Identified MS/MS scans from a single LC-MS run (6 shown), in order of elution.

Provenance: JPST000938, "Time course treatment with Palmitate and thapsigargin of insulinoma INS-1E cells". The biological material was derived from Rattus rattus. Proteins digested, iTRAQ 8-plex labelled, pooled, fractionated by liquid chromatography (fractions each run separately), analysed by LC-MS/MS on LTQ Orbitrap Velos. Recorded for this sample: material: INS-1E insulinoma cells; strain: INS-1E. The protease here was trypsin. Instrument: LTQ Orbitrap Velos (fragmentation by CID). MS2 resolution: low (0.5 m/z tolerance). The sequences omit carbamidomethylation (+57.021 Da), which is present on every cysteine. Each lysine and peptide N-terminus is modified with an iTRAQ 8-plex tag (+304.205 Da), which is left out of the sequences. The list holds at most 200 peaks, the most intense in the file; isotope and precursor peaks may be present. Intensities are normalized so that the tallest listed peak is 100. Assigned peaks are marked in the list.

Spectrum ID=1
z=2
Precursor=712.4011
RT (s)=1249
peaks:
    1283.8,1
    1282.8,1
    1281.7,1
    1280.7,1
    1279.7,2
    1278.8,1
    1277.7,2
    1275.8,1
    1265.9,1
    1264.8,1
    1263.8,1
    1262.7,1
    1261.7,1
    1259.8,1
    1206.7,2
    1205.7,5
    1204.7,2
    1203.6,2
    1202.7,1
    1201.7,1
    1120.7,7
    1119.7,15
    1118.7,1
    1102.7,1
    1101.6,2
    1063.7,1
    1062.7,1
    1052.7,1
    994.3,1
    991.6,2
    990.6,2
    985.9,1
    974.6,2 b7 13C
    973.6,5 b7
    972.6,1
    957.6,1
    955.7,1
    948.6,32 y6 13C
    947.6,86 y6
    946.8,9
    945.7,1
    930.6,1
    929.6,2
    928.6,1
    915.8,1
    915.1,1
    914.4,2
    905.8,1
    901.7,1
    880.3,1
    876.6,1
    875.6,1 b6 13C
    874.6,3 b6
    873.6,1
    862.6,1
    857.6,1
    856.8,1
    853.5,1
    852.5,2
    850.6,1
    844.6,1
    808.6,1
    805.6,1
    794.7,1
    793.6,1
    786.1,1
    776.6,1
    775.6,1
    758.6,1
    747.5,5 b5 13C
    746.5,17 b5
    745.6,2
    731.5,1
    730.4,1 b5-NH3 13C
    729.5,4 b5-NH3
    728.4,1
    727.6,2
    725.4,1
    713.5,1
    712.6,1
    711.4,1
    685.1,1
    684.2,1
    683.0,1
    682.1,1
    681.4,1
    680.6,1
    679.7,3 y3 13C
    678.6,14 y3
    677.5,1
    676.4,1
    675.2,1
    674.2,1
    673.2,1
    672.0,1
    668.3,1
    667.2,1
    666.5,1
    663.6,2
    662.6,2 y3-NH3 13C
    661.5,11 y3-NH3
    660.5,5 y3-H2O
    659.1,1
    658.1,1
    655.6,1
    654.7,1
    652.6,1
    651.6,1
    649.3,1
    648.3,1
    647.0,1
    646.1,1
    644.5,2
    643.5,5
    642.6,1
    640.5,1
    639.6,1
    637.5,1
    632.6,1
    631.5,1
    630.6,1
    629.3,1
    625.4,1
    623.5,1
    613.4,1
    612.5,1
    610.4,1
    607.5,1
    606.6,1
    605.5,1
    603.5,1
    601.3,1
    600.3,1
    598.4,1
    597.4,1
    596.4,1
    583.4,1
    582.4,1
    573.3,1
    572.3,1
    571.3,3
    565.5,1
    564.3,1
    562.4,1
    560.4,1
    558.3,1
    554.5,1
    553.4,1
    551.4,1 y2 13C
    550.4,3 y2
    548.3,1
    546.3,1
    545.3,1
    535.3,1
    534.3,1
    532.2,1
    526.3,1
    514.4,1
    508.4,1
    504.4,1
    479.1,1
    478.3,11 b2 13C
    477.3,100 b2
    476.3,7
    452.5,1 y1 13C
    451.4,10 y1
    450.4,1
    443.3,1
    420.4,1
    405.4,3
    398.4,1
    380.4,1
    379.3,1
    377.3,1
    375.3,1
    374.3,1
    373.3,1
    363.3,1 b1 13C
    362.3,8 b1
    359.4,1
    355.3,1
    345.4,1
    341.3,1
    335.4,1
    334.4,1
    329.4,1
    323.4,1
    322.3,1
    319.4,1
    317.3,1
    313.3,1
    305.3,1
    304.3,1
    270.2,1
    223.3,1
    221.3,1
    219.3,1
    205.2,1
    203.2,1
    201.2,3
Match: GDPGDQVK
How sure: 0.99
Could also be: none
Calculated monoisotopic mass: 1422.7928 Da
Precursor error: -3.6 ppm
Backbone bonds with an ion: 5 of 7
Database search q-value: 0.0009

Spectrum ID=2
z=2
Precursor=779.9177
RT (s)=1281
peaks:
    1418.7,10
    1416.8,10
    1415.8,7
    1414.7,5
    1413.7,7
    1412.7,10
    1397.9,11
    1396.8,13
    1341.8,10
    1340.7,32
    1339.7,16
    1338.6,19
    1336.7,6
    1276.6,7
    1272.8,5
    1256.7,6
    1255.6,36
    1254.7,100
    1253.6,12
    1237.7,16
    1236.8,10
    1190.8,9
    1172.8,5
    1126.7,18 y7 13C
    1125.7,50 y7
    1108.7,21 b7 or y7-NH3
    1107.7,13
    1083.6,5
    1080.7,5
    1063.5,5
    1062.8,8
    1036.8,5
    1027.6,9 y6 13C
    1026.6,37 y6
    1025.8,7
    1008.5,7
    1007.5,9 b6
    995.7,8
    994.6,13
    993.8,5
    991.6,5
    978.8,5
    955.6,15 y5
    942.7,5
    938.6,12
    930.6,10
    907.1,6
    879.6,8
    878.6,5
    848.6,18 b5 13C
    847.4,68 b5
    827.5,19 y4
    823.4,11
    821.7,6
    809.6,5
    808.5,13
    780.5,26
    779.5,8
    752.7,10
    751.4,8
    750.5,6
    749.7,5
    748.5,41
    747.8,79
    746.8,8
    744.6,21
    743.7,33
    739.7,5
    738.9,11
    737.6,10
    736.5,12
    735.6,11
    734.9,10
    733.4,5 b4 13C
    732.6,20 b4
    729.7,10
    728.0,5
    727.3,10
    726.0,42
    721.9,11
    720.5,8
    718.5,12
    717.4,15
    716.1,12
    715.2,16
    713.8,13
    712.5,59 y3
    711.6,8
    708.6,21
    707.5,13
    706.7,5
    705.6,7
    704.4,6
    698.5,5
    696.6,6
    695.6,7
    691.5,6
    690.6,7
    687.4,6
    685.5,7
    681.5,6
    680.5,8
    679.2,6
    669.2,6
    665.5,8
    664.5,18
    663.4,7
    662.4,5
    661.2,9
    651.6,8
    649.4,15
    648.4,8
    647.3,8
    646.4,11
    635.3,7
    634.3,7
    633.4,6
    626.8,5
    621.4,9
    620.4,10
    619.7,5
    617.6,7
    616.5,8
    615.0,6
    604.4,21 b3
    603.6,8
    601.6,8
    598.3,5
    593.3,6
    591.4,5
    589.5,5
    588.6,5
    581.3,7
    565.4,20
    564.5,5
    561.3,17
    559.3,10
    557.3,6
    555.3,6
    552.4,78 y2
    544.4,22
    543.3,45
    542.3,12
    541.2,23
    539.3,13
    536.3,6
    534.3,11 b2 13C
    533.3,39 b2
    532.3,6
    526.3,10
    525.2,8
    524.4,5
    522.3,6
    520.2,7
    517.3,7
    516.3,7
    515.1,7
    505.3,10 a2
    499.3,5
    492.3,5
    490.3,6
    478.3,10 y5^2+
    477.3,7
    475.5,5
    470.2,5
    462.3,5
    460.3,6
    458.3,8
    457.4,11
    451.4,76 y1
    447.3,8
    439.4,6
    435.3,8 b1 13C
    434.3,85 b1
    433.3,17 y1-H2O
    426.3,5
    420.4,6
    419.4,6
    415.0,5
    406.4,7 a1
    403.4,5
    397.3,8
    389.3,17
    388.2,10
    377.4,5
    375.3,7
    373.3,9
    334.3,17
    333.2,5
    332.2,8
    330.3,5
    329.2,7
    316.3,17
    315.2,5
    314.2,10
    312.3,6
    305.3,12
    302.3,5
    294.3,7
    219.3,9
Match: EVAQDCTK
How sure: 0.99
Could also be: none
Calculated monoisotopic mass: 1557.8282 Da
Precursor error: -4.7 ppm
Backbone bonds with an ion: 7 of 7
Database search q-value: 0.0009

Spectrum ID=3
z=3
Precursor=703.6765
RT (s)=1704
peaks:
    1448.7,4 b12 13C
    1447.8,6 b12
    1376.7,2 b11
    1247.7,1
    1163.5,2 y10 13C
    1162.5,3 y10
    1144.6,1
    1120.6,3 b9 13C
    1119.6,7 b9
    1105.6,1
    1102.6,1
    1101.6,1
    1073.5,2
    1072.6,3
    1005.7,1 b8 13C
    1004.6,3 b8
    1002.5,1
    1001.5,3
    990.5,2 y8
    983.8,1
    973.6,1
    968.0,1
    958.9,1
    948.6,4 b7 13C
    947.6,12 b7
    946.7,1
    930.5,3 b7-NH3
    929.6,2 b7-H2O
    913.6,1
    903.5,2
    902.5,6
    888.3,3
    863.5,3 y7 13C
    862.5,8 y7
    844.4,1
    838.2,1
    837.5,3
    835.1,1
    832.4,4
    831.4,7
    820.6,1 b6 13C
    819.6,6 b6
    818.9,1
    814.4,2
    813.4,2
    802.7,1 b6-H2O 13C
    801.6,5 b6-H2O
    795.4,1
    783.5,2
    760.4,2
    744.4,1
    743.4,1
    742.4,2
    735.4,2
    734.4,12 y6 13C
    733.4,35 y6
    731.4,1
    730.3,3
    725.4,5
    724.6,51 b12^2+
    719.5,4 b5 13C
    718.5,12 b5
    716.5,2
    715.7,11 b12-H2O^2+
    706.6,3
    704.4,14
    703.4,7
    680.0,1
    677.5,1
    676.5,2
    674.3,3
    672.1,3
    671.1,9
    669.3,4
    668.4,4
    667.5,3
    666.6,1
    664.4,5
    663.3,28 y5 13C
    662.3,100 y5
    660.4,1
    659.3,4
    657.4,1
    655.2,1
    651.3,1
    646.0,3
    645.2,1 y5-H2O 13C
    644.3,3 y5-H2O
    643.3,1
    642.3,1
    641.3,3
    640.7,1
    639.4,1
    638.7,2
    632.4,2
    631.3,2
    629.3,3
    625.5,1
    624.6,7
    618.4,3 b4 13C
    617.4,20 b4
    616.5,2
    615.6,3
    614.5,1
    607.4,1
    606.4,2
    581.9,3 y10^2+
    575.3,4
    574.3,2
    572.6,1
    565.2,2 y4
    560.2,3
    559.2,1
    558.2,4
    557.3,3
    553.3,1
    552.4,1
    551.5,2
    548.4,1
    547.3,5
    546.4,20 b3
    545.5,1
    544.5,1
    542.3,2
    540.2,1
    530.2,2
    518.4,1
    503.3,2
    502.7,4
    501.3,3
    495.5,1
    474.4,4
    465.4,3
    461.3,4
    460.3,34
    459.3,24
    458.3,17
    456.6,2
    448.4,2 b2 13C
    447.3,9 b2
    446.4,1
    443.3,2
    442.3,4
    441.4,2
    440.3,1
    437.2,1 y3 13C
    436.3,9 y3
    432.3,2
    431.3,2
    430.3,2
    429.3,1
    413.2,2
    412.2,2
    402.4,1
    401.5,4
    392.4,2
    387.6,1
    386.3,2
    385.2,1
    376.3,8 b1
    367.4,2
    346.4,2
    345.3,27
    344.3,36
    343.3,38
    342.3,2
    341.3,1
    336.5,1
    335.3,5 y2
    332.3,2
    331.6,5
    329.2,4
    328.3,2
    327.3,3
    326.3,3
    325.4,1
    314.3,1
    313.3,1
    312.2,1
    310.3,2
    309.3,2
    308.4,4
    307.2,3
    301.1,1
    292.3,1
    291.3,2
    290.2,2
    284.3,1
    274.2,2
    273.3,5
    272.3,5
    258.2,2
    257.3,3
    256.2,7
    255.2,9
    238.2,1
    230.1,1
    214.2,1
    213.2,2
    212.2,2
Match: AAVATTQGDQEAPETCR
How sure: 0.99
Could also be: none
Calculated monoisotopic mass: 2108.0111 Da
Precursor error: -1.6 ppm
Backbone bonds with an ion: 15 of 16
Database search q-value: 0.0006

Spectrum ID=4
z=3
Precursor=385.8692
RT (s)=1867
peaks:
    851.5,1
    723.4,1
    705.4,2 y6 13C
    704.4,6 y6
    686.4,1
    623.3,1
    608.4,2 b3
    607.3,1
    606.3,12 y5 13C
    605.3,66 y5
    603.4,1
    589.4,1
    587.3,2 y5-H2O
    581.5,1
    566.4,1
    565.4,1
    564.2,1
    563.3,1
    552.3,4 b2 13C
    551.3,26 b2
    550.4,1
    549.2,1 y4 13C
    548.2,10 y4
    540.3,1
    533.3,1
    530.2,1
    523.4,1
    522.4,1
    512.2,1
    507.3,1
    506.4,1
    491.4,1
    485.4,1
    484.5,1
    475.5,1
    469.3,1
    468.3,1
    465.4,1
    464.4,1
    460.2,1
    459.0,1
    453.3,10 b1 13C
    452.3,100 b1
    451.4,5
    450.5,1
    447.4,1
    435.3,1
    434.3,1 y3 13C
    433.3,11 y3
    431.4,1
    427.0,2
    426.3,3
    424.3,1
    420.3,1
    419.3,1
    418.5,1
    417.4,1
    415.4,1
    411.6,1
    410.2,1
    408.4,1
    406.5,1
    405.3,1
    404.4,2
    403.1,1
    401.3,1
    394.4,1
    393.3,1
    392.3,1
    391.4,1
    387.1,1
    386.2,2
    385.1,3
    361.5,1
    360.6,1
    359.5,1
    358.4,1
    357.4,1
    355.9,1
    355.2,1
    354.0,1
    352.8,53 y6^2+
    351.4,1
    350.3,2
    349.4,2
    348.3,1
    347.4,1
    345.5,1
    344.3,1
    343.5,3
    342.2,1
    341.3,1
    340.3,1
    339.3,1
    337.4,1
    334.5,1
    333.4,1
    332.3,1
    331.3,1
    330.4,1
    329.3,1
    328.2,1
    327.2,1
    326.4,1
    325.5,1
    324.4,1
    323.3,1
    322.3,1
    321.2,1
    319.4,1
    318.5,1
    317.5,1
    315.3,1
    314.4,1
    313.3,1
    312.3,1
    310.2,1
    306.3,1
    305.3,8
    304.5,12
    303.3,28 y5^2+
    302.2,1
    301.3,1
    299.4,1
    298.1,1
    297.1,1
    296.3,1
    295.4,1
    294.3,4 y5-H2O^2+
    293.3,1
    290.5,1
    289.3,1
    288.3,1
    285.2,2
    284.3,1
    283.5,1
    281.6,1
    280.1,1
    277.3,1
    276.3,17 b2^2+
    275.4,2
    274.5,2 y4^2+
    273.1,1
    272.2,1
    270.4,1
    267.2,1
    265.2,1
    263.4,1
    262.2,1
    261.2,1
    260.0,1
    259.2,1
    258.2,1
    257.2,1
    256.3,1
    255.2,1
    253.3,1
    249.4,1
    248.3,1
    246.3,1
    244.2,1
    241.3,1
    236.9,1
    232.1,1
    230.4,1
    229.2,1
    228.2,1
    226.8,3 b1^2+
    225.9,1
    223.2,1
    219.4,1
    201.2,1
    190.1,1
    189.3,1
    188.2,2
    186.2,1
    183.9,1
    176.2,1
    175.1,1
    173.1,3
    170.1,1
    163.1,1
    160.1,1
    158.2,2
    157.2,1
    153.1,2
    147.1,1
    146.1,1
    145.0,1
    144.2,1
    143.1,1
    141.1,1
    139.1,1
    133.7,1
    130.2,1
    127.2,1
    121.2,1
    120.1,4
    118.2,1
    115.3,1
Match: FVGDEER
How sure: 0.98
Could also be: none
Calculated monoisotopic mass: 1154.5875 Da
Precursor error: -1.5 ppm
Backbone bonds with an ion: 4 of 6
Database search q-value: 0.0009

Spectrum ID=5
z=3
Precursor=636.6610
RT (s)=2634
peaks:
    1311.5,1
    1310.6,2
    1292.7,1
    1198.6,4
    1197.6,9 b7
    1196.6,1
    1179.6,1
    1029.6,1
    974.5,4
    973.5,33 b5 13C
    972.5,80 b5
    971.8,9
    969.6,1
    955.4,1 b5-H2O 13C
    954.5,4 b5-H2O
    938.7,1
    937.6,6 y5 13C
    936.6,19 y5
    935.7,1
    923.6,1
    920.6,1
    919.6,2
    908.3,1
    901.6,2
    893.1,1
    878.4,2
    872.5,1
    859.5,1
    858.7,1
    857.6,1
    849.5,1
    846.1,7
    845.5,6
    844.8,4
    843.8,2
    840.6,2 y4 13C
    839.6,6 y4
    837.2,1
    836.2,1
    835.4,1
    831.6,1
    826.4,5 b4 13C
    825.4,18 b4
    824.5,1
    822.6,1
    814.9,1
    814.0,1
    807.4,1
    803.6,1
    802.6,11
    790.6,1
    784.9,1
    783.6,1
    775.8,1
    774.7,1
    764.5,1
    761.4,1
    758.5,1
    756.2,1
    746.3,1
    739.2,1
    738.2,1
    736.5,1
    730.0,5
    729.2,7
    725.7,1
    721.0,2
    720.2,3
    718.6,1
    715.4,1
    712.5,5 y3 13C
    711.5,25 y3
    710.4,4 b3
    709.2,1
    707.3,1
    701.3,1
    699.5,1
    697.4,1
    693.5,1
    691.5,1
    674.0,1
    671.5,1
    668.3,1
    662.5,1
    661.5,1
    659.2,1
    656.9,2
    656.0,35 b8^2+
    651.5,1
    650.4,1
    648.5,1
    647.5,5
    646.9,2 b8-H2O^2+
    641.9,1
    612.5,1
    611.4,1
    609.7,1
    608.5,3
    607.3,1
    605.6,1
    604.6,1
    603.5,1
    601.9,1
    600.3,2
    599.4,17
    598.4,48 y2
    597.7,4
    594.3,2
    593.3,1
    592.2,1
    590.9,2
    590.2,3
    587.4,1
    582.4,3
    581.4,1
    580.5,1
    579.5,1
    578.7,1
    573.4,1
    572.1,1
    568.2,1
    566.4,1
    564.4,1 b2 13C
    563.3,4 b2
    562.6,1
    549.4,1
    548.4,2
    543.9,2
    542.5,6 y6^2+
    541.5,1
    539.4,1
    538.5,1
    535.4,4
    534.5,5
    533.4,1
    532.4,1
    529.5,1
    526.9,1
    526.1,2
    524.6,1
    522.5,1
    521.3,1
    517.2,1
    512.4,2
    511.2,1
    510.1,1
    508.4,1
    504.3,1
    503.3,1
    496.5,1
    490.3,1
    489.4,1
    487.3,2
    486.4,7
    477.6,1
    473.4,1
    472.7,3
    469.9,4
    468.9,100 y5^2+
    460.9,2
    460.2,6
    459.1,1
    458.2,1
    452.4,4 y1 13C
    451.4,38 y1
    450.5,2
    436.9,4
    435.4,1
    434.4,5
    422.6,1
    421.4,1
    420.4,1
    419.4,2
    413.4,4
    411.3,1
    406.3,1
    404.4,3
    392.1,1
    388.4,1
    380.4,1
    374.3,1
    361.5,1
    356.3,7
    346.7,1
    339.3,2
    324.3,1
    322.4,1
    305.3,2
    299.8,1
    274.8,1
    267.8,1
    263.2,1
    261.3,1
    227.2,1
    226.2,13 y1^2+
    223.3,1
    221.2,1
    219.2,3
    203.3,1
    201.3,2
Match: EEM[Oxidation]DFPQLM[Oxidation]K
How sure: 0.99
Could also be: none
Calculated monoisotopic mass: 1906.9630 Da
Precursor error: -1.0 ppm
Backbone bonds with an ion: 8 of 9
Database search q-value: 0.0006

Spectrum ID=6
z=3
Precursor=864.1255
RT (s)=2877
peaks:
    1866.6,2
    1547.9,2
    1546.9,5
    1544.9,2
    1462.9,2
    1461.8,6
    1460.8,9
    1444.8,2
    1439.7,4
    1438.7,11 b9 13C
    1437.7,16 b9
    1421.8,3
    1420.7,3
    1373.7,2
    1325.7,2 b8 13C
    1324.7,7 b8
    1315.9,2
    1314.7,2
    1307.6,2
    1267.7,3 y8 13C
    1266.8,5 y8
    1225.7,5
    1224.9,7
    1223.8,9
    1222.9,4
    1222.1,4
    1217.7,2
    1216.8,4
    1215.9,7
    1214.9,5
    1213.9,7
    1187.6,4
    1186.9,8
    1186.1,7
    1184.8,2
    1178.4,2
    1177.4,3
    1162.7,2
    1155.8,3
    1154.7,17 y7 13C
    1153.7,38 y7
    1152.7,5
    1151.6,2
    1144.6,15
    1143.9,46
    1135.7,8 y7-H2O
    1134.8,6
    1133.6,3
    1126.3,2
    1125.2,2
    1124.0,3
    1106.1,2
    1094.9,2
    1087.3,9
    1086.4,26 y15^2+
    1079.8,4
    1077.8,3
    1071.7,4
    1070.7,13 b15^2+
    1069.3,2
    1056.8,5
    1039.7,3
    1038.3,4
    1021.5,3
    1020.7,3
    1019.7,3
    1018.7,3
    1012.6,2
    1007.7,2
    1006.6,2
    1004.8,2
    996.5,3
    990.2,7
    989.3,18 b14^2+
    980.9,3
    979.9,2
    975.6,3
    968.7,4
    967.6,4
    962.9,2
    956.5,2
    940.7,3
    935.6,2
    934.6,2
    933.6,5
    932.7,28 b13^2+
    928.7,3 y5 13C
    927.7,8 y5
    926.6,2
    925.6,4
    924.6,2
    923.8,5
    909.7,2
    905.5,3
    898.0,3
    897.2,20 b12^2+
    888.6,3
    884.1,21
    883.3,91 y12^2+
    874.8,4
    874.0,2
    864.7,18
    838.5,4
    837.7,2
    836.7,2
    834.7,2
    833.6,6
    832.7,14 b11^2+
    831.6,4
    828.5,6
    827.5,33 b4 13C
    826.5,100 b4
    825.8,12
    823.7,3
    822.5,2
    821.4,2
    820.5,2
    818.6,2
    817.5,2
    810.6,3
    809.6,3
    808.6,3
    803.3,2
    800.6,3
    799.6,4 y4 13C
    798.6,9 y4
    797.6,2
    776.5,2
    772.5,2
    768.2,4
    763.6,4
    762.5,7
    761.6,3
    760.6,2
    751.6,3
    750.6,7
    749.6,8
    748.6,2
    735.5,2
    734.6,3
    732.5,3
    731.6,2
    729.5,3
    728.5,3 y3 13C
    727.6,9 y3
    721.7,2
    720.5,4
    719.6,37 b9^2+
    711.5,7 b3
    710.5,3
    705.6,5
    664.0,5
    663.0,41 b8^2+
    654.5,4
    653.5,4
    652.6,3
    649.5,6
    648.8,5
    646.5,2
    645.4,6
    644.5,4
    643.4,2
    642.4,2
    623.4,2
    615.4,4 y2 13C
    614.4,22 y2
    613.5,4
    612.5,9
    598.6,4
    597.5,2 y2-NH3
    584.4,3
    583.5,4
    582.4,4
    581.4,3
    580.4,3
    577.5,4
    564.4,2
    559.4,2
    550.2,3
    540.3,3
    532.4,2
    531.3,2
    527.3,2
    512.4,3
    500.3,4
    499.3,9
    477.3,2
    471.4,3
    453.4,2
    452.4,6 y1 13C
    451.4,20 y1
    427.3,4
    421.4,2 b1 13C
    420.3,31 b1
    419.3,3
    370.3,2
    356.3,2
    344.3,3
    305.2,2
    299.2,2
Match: DYQDVRNEIPEEALYK
How sure: 0.99
Could also be: none
Calculated monoisotopic mass: 2589.3536 Da
Precursor error: +0.4 ppm
Backbone bonds with an ion: 10 of 15
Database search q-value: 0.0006